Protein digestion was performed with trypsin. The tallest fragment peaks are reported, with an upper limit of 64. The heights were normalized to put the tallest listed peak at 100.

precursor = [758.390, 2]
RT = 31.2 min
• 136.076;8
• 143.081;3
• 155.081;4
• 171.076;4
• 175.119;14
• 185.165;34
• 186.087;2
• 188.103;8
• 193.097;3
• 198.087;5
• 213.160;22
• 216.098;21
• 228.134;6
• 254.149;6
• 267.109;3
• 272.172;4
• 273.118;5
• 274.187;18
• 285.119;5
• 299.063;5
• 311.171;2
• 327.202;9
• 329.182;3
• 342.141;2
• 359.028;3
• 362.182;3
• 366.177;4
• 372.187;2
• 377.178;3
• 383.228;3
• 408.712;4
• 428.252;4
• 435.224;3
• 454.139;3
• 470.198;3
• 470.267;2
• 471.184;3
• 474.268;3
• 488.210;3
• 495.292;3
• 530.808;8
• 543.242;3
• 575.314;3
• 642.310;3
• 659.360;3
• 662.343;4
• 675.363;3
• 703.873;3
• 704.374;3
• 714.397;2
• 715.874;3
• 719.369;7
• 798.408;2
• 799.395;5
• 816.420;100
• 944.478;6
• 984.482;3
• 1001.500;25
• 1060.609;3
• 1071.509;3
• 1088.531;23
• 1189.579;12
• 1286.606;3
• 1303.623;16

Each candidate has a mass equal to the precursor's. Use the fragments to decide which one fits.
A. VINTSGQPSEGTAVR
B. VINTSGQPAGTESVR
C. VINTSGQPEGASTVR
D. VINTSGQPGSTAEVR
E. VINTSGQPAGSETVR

D

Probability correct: 0.99
Peak labels:
155.081 → int. PG
175.119 → y_1+
185.165 → a_2+
186.087 → int. GQ
188.103 → int. NT-CO
198.087 → int. NT-H2O
213.160 → b_2+
216.098 → int. NT
228.134 → int. IN
273.118 → int. SGQ
274.187 → y_2+
311.171 → int. INT-H2O
327.202 → b_3+
329.182 → int. INT
408.712 → y_8++
428.252 → b_4+
474.268 → y_4+
543.242 → int. PGSTAE
575.314 → y_5+
662.343 → y_6+
719.369 → y_7+
798.408 → y_8-H2O+
799.395 → y_8-NH3+
816.420 → y_8+
944.478 → y_9+
984.482 → y_10-NH3+
1001.500 → y_10+
1071.509 → y_11-NH3+
1088.531 → y_11+
1189.579 → y_12+
1286.606 → y_13-NH3+
1303.623 → y_13+